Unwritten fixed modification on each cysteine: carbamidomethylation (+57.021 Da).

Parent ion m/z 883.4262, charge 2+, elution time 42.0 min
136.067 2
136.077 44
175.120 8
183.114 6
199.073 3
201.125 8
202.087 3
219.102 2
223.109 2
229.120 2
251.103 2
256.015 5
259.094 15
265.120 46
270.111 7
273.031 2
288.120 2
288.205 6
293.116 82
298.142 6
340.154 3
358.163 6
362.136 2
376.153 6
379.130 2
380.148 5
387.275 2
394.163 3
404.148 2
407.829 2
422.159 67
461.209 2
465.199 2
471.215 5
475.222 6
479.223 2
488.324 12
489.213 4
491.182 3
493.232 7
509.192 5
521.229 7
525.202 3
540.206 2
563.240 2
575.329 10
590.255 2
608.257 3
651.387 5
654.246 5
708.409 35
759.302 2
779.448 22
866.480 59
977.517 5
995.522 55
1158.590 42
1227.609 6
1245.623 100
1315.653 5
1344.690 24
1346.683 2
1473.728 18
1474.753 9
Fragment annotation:
- immonium Y, 136.077
- y1+, 175.120
- int. TV-H2O, 183.114
- int. TV, 201.125
- int. SY-CO, 223.109
- int. EV, 229.120
- int. SY, 251.103
- int. EE, 259.094
- a2+, 265.120
- int. ESA-H2O, 270.111
- int. ESA, 288.120
- y2+, 288.205
- b2+, 293.116
- int. EEV-H2O, 340.154
- int. EEV, 358.163
- int. SYE-H2O, 362.136
- int. SYE, 380.148
- y3+, 387.275
- a3+, 394.163
- b3-H2O+, 404.148
- b3+, 422.159
- y4+, 488.324
- a4+, 493.232
- b4+, 521.229
- b5-H2O+, 590.255
- b5+, 608.257
- y5+, 651.387
- y6+, 708.409
- y7+, 779.448
- y8+, 866.480
- y9-H2O+, 977.517
- y9+, 995.522
- y10+, 1158.590
- y11-H2O+, 1227.609
- y11+, 1245.623
- y12+, 1344.690
- y13+, 1473.728
Suggested sequence: YEEVSYESAGYTVLR, probability 99%
Modifications: none; Formula: C79H116N18O28; Calculated monoisotopic mass: 1764.8206 Da; Intensity explained: 88%; Backbone bonds with an ion: 13 of 14; Protein: N-formyl peptide receptor 2 (FPR2, P25090); Measured neutral mass: 1764.838 Da; Residues whose order the peaks leave open: Y1-E2

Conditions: Source species: Homo sapiens. Fragmentation was done with HCD.